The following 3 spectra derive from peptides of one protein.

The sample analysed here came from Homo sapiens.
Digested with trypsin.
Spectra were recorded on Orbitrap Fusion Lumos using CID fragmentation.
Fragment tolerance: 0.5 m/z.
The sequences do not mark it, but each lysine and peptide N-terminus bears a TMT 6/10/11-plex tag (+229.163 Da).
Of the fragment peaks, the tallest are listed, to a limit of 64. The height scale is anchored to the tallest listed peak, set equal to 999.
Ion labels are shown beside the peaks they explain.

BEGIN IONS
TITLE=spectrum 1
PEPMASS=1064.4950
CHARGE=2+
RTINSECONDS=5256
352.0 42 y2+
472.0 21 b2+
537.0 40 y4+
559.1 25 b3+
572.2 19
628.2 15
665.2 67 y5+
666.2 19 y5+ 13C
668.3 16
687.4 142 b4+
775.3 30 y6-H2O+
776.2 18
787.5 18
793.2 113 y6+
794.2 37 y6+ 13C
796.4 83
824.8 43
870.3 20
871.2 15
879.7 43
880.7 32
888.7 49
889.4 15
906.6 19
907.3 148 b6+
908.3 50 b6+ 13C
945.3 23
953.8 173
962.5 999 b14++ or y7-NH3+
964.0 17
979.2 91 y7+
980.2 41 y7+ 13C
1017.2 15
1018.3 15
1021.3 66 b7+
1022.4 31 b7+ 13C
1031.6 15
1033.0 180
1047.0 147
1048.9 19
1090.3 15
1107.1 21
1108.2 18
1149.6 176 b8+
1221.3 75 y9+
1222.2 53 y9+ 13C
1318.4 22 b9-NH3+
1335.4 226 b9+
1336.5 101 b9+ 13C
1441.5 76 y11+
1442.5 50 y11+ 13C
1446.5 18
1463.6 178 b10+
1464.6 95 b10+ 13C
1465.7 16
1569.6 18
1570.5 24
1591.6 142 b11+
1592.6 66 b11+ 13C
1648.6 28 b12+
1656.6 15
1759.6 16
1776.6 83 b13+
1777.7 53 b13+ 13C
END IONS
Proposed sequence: NQSQGYNQWQQGQFW, 99%

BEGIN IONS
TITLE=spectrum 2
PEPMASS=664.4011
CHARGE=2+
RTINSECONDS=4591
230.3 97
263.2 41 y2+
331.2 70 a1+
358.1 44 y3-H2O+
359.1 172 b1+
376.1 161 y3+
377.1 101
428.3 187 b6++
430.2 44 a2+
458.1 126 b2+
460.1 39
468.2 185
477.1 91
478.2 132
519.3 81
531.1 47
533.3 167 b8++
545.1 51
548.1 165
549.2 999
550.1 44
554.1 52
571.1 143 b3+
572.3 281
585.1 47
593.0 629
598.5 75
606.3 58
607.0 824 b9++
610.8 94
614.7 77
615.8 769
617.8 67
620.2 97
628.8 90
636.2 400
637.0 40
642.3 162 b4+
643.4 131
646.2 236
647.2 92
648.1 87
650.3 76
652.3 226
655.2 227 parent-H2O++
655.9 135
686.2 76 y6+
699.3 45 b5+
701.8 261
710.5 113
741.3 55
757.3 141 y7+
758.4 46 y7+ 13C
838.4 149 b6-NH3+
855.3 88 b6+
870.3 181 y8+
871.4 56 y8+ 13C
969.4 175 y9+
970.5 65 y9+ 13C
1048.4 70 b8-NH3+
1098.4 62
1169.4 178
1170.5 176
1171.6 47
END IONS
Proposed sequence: EVLAGRPLFP, 99%

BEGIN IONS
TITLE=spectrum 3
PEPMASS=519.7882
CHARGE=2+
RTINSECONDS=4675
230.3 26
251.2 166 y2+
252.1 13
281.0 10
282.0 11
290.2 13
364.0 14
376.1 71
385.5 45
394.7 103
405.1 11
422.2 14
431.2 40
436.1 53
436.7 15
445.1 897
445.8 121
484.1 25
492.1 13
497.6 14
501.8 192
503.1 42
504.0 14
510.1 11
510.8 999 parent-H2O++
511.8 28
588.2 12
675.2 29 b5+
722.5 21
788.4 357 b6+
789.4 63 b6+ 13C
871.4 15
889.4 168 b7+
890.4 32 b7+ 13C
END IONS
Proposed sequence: LSASSLTM, 98%

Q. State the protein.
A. Heterogeneous nuclear ribonucleoprotein U (HNRNPU, Q00839).

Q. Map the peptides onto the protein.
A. LSASSLTM (306-313), EVLAGRPLFP (437-446), NQSQGYNQWQQGQFW (797-811).

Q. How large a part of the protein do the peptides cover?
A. Out of 825 residues, 33; that is 4%.